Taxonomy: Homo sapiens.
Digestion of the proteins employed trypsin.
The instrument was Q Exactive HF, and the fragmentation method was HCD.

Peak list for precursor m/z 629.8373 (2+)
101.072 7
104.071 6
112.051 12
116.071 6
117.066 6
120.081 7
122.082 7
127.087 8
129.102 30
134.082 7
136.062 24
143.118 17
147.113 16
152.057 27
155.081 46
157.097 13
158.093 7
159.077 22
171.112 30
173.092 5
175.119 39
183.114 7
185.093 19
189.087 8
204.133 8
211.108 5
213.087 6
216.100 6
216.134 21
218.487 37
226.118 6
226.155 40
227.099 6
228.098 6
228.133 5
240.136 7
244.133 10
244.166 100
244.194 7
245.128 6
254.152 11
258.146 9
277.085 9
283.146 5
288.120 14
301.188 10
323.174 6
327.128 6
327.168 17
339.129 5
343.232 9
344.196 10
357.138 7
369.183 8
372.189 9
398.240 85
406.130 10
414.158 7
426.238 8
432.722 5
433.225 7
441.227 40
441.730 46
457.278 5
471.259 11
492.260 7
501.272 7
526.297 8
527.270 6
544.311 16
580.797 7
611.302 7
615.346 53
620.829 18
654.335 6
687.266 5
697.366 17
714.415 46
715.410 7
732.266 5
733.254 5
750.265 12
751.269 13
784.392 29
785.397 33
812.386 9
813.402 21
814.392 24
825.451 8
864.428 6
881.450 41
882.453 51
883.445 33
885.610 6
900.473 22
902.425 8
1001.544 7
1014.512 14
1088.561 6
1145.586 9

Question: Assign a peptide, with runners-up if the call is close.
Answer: LGSTE[Carbamidomethyl]VASNVPK
Confidence: 0.90

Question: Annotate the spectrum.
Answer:
147.113  y1
244.166  y2
343.232  y3
457.278  y4
544.311  y5
615.346  y6
714.415  y7
900.473  y8
501.272  y9(2+)
1088.561  y10
1145.586  y11
171.112  b2
258.146  b3
129.102  y1-18
226.155  y2-18
526.297  y5-18
883.445  y8-17
492.260  y9-18(2+)
240.136  b3-18
784.392  b8-18
143.118  a2
620.829  prec-18(2+)
372.189  internal VASN

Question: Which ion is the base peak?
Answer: mz=244.166; ion=y2; description=the last 2 residues (PK), charge 1+